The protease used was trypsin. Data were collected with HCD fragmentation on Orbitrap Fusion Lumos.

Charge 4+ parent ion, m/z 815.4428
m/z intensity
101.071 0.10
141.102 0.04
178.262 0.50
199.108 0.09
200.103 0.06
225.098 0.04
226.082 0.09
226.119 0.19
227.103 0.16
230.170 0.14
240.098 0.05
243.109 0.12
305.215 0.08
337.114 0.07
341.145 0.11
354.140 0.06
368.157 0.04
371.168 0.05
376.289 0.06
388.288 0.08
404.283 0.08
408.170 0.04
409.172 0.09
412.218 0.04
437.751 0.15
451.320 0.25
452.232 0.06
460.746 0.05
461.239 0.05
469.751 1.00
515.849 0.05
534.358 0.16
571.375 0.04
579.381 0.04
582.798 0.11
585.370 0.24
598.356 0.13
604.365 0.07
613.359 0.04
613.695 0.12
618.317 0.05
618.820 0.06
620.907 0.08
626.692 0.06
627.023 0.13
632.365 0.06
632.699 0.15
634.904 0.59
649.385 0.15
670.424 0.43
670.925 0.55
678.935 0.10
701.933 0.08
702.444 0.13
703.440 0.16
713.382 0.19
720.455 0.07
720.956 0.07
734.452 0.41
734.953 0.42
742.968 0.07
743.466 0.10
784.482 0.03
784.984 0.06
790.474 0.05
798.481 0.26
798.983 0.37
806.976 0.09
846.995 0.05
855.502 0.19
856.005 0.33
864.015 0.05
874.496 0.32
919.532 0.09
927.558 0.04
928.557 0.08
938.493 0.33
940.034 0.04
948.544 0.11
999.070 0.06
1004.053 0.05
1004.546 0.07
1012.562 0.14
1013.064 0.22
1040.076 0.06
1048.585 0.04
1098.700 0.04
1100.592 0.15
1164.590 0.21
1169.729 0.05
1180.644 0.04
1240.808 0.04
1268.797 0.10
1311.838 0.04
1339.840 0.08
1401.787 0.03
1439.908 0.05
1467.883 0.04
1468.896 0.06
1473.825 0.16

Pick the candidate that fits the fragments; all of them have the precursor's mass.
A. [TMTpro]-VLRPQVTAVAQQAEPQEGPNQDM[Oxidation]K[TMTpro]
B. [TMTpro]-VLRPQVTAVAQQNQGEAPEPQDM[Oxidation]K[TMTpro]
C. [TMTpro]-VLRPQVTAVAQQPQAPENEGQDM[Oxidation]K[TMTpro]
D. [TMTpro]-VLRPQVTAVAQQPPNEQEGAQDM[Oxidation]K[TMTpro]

Best fit: B
b and y ions matched to peaks: 14 for A, 21 for B, 15 for C and 15 for D.

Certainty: confident
Explained peaks: 469.751: y5++, 634.904: b9++, 670.925: b10++ M+1, 670.424: b10++, 734.953: b11++ M+1, 734.452: b11++, 798.983: b12++ M+1, 856.005: b13++ M+1, 938.493: y5, 874.496: y5-CH4SO, 798.481: b12++, 451.320: y1, 585.370: b8++, 1013.064: b16++ M+1, 1164.590: y7, 713.382: y3, 226.119: internal PQ, 855.502: b13++, 227.103: internal PE, 534.358: y2-CH4SO, 649.385: y3-CH4SO, 437.751: y5-CH4SO++, 1100.592: y7-CH4SO, 1012.562: b16++, 598.356: y2, 243.109: internal QN, 341.145: internal PQD, 582.798: y7++, 101.071: immonium Q, 1268.797: b9, 199.108: internal PE-CO, 919.532: b14++, 1339.840: b10, 404.283: b1, 305.215: whole tag, 1004.546: b16-NH3++ M+1, 376.289: a1, 618.820: y8++ M+1, 200.103: internal AQ, 460.746: y5-H2O++, 846.995: b13-NH3++, 461.239: y5-NH3++, 618.317: y8++, 1169.729: b8, 371.168: internal QQN, 1004.053: b16-NH3++, 1240.808: a9, 412.218: y4-H2O++, 1311.838: a10, 1098.700: b7